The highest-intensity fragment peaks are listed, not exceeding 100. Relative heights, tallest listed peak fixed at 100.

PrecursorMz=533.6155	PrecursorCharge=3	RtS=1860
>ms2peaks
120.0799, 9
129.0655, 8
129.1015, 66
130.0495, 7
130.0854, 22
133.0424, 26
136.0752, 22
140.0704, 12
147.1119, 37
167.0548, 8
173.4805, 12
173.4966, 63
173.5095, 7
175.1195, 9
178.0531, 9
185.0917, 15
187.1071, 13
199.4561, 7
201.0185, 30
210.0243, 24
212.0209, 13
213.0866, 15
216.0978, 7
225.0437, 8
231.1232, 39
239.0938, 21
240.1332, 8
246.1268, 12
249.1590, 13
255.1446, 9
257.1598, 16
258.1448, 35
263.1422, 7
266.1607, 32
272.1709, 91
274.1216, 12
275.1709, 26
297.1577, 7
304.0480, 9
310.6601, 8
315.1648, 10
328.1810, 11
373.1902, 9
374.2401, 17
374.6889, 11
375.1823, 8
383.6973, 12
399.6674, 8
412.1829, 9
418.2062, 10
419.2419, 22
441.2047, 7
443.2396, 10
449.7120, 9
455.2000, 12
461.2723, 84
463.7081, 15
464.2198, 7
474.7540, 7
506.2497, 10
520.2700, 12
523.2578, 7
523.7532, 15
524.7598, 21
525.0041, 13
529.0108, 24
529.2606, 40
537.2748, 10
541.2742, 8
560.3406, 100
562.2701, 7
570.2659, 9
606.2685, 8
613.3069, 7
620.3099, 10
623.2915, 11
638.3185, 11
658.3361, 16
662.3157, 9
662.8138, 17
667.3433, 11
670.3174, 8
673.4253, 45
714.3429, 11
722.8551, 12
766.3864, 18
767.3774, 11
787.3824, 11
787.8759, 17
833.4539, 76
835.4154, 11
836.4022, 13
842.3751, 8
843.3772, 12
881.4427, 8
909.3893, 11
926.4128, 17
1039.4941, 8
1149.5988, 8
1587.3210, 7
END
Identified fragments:
147.1119,y1 +K
275.1709,y2 +Q
374.2401,y3 +V
461.2723,y4 +S
560.3406,y5 +V
673.4253,y6 +L
833.4539,y7 +C[Carbamidomethyl]
1149.5988,y10 +STQ
667.3433,y12(2+) +PS
266.1607,b2 +KH
537.2748,b5 +PSS
638.3185,b6 +T
766.3864,b7 +Q
383.6973,b7(2+)
926.4128,b8 +C[Carbamidomethyl]
463.7081,b8(2+)
1039.4941,b9 +L
613.3069,b11(2+) +VS
129.1015,y1-H2O
130.0854,y1-NH3
257.1598,y2-H2O
258.1448,y2-NH3
658.3361,y12-H2O(2+)
620.3099,b6-H2O
310.6601,b6-H2O(2+)
374.6889,b7-H2O(2+)
375.1823,b7-NH3(2+)
909.3893,b8-NH3
455.2000,b8-NH3(2+)
297.1577,int(SVQ-H2O)
315.1648,int(SVQ)
373.1902,int(C[Carbamidomethyl]LV)
133.0424,imm. C(cam)
Proposed peptide: KHPSSTQC[Carbamidomethyl]LVSVQK
Conf.: 0.99
Competing matches: none
Chemical formula: C67H115N21O22S
Explained intensity: 45%
Bond coverage: 11 of 13
Measured neutral mass: 1597.825 Da

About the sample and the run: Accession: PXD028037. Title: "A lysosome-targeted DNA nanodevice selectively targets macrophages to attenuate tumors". Sample origin: Mus musculus. Peptides were generated by digestion with trypsin. Setup: Orbitrap Fusion Lumos, HCD.